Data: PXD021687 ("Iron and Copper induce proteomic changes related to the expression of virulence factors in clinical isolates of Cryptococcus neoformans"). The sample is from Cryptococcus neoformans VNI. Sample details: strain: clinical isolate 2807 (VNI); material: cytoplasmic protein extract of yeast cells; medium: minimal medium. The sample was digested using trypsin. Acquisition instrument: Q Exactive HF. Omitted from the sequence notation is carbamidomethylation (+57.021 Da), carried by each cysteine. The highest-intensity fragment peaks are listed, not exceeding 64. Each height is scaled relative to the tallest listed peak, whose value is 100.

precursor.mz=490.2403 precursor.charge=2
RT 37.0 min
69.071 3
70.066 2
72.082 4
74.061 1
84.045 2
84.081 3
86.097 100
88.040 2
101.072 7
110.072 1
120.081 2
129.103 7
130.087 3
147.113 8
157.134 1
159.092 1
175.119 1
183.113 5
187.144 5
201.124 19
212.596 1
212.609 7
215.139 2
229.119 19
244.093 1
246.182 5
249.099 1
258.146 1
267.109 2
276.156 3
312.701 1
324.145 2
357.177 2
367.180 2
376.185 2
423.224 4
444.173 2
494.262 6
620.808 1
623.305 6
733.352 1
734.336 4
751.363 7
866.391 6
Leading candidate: IDQEAFEK
Estimated confidence: 99%
Close rivals: nothing close
Mods: none; Elemental formula: C43H66N10O16; Theoretical neutral mass: 978.4658 Da; Intensity explained: 82%; Backbone bonds with an ion: 7 of 7; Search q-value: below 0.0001; From protein: Alanine--tRNA ligase (ALA1, J9VWG2); Location: 497-504
Fragment ions: 84.045 (imm(E-H2O)); 84.081 (imm(K-NH3)); 86.097 (imm(L/I)); 88.040 (imm(D)); 101.072 (imm(Q)); 120.081 (imm(F)); 129.103 (y1-H2O+); 130.087 (y1-NH3+); 147.113 (y1+); 201.124 (a2+); 229.119 (b2+); 244.093 (internal-DQ); 258.146 (y2-H2O+); 276.156 (y2+); 357.177 (b3+); 367.180 (y6-H2O++); 376.185 (y6++); 423.224 (y3+); 444.173 (internal-DQEA); 494.262 (y4+); 623.305 (y5+); 733.352 (y6-H2O+); 734.336 (y6-NH3+); 751.363 (y6+); 866.391 (y7+)